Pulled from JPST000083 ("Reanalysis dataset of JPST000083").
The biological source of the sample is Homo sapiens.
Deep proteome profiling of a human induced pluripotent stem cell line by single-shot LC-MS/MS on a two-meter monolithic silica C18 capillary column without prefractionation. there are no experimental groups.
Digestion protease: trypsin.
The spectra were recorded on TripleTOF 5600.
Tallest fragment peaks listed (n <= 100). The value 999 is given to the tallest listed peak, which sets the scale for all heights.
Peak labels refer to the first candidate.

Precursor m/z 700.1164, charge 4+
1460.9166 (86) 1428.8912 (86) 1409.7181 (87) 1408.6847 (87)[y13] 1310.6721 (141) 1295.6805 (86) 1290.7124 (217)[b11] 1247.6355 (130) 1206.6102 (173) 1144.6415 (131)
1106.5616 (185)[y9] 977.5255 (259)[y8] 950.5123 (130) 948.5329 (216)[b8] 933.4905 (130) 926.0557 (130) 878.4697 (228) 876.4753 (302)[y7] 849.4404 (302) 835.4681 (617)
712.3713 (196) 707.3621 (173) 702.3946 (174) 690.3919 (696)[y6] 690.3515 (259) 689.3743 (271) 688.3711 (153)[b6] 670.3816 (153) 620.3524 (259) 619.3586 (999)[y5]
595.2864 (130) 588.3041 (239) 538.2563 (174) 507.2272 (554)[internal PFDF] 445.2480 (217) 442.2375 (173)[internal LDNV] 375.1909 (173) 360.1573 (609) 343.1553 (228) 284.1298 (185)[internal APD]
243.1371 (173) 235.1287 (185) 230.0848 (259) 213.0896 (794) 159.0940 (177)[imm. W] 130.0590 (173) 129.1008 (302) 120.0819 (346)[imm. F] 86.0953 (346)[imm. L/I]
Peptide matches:
- SLKPFDFILDNVGGSTETWAPDFLK [high, 90%]
Chemical formula: C131H193N29O39
Precursor error: +12.7 ppm
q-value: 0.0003
Protein match: NAD(P)H oxidoreductase RTN4IP1, mitochondrial (RTN4IP1, Q8WWV3)
Species: Homo sapiens
Neutral mass: 2796.436 Da